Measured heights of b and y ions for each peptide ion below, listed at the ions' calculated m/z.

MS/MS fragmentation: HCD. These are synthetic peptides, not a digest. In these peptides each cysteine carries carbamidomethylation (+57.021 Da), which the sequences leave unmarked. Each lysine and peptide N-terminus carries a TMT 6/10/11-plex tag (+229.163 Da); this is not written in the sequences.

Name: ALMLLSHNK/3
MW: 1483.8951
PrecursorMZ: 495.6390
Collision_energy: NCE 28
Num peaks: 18
301.207 2 b(1)
314.192 61 y(3)^2
357.708 40 y(4)^2
376.276 26 y(1)
414.250 7 y(5)^2
414.291 3 b(2)
470.793 2 y(6)^2
490.319 100 y(2)
498.299 15 b(7)^2
545.332 22 b(3)
555.321 14 b(8)^2
592.855 1 y(8)^2
627.378 17 y(3)
658.416 39 b(4)
714.410 17 y(4)
771.500 21 b(5)
827.494 2 y(5)
858.532 26 b(6)

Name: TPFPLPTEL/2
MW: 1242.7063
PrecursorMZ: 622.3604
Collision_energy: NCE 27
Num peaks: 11
132.102 1 y(1)
261.145 4 y(2)
331.218 5 b(1)
362.192 3 y(3)
459.245 53 y(4)
575.339 19 b(3)
669.382 3 y(6)
672.392 1 b(4)
785.476 100 b(5)
983.576 7 b(7)
1112.619 2 b(8)

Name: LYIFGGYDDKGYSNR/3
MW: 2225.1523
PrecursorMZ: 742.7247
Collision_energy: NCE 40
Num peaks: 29
175.119 44 y(1)
289.162 6 y(2)
343.254 94 b(1)
376.194 8 y(3)
477.272 48 y(6)^2
506.318 100 b(2)
534.785 26 y(7)^2
539.257 5 y(4)
592.299 3 y(8)^2
596.279 14 y(5)
619.402 54 b(3)
702.341 3 y(10)^2
730.852 7 y(11)^2
766.470 17 b(4)
804.386 11 y(12)^2
815.948 3 b(10)^2
823.492 11 b(5)
844.458 9 b(11)^2
860.928 9 y(13)^2
880.513 14 b(6)
942.460 7 y(14)^2
953.537 19 y(6)
1068.564 11 y(7)
1158.603 7 b(8)
1183.590 4 y(8)
1273.630 9 b(9)
1346.654 2 y(9)
1460.697 10 y(11)
1607.765 10 y(12)

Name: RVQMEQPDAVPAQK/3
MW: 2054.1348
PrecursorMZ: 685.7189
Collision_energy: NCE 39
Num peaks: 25
252.671 1 y(2)^2
307.203 2 b(3)^2
336.716 13 y(4)^2
372.723 2 b(4)^2
376.276 24 y(1)
386.271 3 b(1)
437.244 17 b(5)^2
485.340 1 b(2)
501.274 25 b(6)^2
504.334 24 y(2)
549.800 4 b(7)^2
575.371 26 y(3)
607.313 100 b(8)^2
613.398 2 b(3)
642.832 25 b(9)^2
672.424 79 y(4)
692.366 3 b(10)^2
744.439 1 b(4)
771.493 3 y(5)
842.530 2 y(6)
873.481 7 b(5)
1001.540 7 b(6)
1054.609 1 y(8)
1213.620 11 b(8)
1284.657 4 b(9)